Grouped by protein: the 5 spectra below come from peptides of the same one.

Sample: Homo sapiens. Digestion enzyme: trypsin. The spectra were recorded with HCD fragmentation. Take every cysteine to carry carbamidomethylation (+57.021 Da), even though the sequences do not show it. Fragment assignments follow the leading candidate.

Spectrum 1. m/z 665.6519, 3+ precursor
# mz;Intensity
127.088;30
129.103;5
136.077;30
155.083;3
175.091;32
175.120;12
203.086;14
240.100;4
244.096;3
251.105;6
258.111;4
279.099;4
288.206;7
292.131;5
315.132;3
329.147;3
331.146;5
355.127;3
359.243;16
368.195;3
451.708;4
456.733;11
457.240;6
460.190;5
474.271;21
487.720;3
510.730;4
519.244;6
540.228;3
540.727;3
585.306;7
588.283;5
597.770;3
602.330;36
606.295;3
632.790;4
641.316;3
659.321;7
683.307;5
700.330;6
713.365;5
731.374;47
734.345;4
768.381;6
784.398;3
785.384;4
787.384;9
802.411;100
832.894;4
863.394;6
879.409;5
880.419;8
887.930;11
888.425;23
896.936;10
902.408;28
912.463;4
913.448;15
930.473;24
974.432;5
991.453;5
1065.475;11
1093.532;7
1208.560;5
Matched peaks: 175.12: y1 | 288.21: y2 | 359.24: y3 | 474.27: y4 | 602.33: y5 | 731.37: y6 | 802.41: y7 | 930.47: y8 | 1093.53: y9 | 1208.56: y10 | 768.38: y13 2+ | 832.89: y14 2+ | 896.94: y15 2+ | 203.09: b2 | 331.15: b3 | 460.19: b4 | 588.28: b5 | 659.32: b6 | 787.38: b7 | 902.41: b8 | 451.71: b8 2+ | 1065.48: b9 | 632.79: b11 2+ | 457.24: y4-NH3 | 585.31: y5-NH3 | 713.37: y6-H2O | 784.40: y7-H2O | 785.38: y7-NH3 | 912.46: y8-H2O | 913.45: y8-NH3 | 456.73: y8-H2O 2+ | 887.93: y15-H2O 2+ | 888.43: y15-NH3 2+ | 641.32: b6-H2O | 175.09: a2 | 240.10: int(QE-H2O) | 244.10: int(QD) | 251.11: int(DY-CO) | 258.11: int(QE) | 279.10: int(DY) | 292.13: int(YQ) | 315.13: int(AQD) | 329.15: int(QAE) | 136.08: imm Y
Plausible peptides:
1. AMQEKAQDYQAEQDALR (very strong, 99%)

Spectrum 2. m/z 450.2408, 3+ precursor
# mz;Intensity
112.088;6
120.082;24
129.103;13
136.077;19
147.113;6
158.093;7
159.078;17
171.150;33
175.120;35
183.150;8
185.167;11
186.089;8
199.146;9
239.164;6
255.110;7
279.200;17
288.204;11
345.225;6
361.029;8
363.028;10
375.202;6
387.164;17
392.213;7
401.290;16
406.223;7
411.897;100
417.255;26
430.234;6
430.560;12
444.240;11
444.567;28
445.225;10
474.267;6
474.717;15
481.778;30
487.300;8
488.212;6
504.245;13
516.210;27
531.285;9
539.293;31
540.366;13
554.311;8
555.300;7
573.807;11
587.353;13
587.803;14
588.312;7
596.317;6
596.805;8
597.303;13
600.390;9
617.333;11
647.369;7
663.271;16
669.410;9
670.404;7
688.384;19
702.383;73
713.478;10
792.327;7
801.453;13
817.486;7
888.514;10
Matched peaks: 175.12: y1 | 288.20: y2 | 401.29: y3 | 279.20: y4 2+ | 417.26: y6 2+ | 481.78: y7 2+ | 539.29: y8 2+ | 617.33: y9 2+ | 411.90: y9 3+ | 387.16: b3 | 516.21: b4 | 663.27: b5 | 792.33: b6 | 474.72: b7 2+ | 587.80: b9 2+ | 158.09: y1-NH3 | 540.37: y4-NH3 | 669.41: y5-NH3 | 255.11: b2-NH3 | 488.21: a4 | 444.24: p-H2O 3+ | 444.57: p-NH3 3+ | 112.09: imm R-NH3 | 120.08: imm F
Plausible peptides:
1. DRDEFERILR (very strong, 99%)

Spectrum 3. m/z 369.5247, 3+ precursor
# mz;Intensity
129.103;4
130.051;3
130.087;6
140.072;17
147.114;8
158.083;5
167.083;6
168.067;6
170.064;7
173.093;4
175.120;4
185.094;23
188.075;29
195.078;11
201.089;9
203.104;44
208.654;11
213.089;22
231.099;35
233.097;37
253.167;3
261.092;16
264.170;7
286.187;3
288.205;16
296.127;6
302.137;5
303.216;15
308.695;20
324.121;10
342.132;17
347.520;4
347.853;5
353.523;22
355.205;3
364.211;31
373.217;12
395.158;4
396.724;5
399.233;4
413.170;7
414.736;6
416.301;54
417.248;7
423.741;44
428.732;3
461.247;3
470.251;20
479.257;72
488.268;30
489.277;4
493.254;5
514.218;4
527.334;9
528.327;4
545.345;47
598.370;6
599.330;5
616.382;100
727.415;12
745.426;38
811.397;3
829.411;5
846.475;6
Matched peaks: 147.11: y1 | 303.22: y2 | 416.30: y3 | 208.65: y3 2+ | 545.35: y4 | 616.38: y5 | 308.70: y5 2+ | 745.43: y6 | 373.22: y6 2+ | 846.48: y7 | 423.74: y7 2+ | 488.27: y8 2+ | 261.09: b2 | 129.10: y1-H2O | 130.09: y1-NH3 | 286.19: y2-NH3 | 527.33: y4-H2O | 264.17: y4-H2O 2+ | 598.37: y5-H2O | 727.42: y6-H2O | 364.21: y6-H2O 2+ | 414.74: y7-H2O 2+ | 479.26: y8-H2O 2+ | 233.10: a2 | 173.09: int(EA-CO) | 201.09: int(EA) | 203.10: int(ET-CO) | 213.09: int(ET-H2O) | 231.10: int(ET) | 302.14: int(TEA)
Plausible peptides:
1. METEAELRK (very strong, 99%)

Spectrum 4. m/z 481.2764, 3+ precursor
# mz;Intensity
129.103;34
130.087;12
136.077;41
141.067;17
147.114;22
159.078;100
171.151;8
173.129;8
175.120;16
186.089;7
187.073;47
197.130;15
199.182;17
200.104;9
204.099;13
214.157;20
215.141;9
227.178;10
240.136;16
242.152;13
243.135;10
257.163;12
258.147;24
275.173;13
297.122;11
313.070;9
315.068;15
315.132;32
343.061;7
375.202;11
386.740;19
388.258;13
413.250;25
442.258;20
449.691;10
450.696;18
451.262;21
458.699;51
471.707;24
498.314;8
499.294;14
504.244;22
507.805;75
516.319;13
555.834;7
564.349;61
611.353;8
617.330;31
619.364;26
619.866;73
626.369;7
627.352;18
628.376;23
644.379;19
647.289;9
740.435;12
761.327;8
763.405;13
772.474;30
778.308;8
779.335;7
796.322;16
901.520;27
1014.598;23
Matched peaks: 147.11: y1 | 275.17: y2 | 388.26: y3 | 516.32: y4 | 644.38: y5 | 772.47: y6 | 386.74: y6 2+ | 901.52: y7 | 451.26: y7 2+ | 1014.60: y8 | 507.81: y8 2+ | 564.35: y9 2+ | 628.38: y10 2+ | 187.07: b2 | 315.13: b3 | 129.10: y1-H2O | 130.09: y1-NH3 | 257.16: y2-H2O | 258.15: y2-NH3 | 499.29: y4-NH3 | 627.35: y5-NH3 | 442.26: y7-H2O 2+ | 555.83: y9-NH3 2+ | 619.87: y10-NH3 2+ | 297.12: b3-H2O | 159.08: a2 | 199.18: int(IL-CO) | 200.10: int(AQ) | 214.16: int(QI-CO) | 215.14: int(LE-CO) | 227.18: int(IL) | 242.15: int(QI) | 243.14: int(LE)
Plausible peptides:
1. DAQILEKQQIQK (very strong, 99%)

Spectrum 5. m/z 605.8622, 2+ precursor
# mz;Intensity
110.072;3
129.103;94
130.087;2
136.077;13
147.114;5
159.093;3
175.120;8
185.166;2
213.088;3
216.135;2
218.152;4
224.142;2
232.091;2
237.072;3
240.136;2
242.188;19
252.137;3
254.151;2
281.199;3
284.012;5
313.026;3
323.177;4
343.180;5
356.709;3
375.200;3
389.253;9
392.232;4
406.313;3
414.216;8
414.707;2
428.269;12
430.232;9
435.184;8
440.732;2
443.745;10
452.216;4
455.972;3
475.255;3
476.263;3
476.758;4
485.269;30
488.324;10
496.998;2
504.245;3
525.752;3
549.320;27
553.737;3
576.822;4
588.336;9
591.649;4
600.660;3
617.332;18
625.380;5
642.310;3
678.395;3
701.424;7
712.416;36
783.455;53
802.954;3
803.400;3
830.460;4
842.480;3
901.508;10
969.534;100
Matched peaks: 175.12: y1 | 389.25: y3 | 488.32: y4 | 625.38: y5 | 712.42: y6 | 356.71: y6 2+ | 783.46: y7 | 392.23: y7 2+ | 969.53: y8 | 485.27: y8 2+ | 549.32: y9 2+ | 242.19: b2 | 428.27: b3 | 476.26: y8-H2O 2+ | 476.76: y8-NH3 2+ | 110.07: imm H | 159.09: imm W
Plausible peptides:
1. IKWASHVLTR (very strong, 99%)

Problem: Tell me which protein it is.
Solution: Cilia- and flagella-associated protein 45 (CFAP45, Q9UL16).

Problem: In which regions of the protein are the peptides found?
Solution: IKWASHVLTR (112-121), DAQILEKQQIQK (208-219), AMQEKAQDYQAEQDALR (374-390), METEAELRK (414-422), DRDEFERILR (442-451).

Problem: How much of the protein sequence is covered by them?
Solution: 11% (58 of 551 residues).